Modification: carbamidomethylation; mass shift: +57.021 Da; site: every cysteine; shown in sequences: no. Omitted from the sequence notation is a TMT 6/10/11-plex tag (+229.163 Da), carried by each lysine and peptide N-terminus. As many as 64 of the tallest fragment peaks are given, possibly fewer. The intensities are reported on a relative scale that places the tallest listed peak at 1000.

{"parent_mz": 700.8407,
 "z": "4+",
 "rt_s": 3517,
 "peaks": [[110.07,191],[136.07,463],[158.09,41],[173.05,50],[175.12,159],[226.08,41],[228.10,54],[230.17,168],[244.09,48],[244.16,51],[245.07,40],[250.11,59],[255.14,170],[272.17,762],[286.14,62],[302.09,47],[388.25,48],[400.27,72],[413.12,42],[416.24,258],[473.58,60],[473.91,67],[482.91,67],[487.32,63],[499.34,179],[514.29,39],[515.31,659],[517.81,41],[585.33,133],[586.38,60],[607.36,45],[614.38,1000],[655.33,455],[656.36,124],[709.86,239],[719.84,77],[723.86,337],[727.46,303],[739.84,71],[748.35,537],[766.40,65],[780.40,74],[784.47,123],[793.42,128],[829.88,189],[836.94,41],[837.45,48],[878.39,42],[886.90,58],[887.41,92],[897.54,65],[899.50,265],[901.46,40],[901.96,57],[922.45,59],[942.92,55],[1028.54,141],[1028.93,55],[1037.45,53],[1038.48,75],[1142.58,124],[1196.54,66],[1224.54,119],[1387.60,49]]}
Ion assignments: 175.12: y(1), 272.17: y(2), 514.29: y(4), 585.33: y(5), 656.36: y(6), 793.42: y(7), 922.45: y(8), 655.33: y(12)++, 719.84: y(13)++, 748.35: y(14)++, 829.88: y(15)++, 886.90: y(16)++, 1037.45: y(19)++, 416.24: b(1), 515.31: b(2), 614.38: b(3), 727.46: b(4), 784.47: b(5), 899.50: b(6), 1028.54: b(7), 1142.58: b(8), 158.09: y(1)-NH3, 255.14: y(2)-NH3, 739.84: y(14)-NH3++, 878.39: y(16)-NH3++, 1028.93: y(19)-NH3++, 388.25: a(1), 487.32: a(2), 586.38: a(3), 173.05: int(GD), 226.08: int(EN-H2O), 244.09: int(EN), 245.07: int(DE), 286.14: int(IGD), 302.09: int(GDE), 110.07: imm. H, 136.07: imm. Y, 230.17: cleaved tag, 887.41: y(16)++ 13C
Proposed sequence: WVVIGDENYGEGSSREHAALEPR
Probability correct: 99%
PTMs: only the fixed ones
Chemical formula: C119[13C]4H187N34[15N]O40
Theoretical neutral mass: 2799.3779 Da
Error: -15.8 ppm
Explained intensity: 78%
Backbone bonds with an ion: 18 of 22
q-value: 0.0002
Protein's organism: Mus musculus

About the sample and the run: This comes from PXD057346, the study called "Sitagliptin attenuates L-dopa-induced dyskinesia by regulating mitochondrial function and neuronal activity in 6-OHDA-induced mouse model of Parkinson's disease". The analysed material came from Mus musculus. Experimental condition: run type: fraction series; material: striatum; mixed conditions: vehicle + L-dopa and sitagliptin + L-dopa; fraction: fraction 11. Protease used: trypsin. Mass spectrometer Orbitrap Exploris 240, fragmentation HCD.